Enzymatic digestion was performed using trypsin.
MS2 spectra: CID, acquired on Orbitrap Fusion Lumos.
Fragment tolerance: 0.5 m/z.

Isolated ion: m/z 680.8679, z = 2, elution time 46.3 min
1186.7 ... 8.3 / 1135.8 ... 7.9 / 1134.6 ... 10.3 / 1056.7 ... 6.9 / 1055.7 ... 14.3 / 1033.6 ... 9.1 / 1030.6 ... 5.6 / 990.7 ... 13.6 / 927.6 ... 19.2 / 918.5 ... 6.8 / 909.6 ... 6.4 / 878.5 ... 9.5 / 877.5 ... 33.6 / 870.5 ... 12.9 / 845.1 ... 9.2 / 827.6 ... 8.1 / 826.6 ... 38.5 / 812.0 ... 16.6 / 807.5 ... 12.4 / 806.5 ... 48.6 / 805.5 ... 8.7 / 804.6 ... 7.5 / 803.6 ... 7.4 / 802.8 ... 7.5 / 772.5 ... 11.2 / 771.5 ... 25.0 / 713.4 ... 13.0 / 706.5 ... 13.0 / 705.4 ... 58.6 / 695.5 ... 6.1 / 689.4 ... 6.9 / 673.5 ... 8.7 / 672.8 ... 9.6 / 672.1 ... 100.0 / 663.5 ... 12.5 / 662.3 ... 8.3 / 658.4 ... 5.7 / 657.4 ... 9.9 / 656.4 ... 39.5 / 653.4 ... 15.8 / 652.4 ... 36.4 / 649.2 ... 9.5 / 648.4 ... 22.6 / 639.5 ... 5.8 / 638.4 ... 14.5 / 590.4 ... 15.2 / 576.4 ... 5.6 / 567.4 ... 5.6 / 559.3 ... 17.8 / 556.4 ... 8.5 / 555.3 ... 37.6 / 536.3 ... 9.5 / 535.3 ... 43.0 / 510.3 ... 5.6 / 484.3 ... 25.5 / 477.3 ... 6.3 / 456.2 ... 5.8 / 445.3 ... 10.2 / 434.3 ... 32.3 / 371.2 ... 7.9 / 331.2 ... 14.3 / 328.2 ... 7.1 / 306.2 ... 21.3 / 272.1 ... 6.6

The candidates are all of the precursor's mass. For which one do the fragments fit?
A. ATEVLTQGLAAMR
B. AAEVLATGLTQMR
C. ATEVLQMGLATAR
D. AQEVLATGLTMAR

Candidate B, AAEVLATGLTQMR. Matches (b and y ions) = 3 for A, 18 for B, 1 for C and 3 for D.

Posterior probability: 0.99
Fragment annotation: 272.1 [b_3], 306.2 [y_2], 371.2 [b_4], 434.3 [y_3], 456.2 [a_5], 484.3 [b_5], 535.3 [y_4], 536.3 [y_4 iso1], 555.3 [b_6], 556.4 [b_6 iso1], 638.4 [b_7-H2O], 639.5 [b_7-H2O iso1], 648.4 [y_5], 649.2 [y_5 iso1], 656.4 [b_7], 657.4 [b_7 iso1], 672.1 [parent-H2O^2+], 695.5 [b_8-H2O], 705.4 [y_6], 706.5 [y_6 iso1], 713.4 [b_8], 806.5 [y_7], 807.5 [y_7 iso1], 826.6 [b_9], 827.6 [b_9 iso1], 877.5 [y_8], 878.5 [y_8 iso1], 909.6 [b_10-H2O], 927.6 [b_10], 990.7 [y_9], 1055.7 [b_11], 1056.7 [b_11 iso1], 1186.7 [b_12]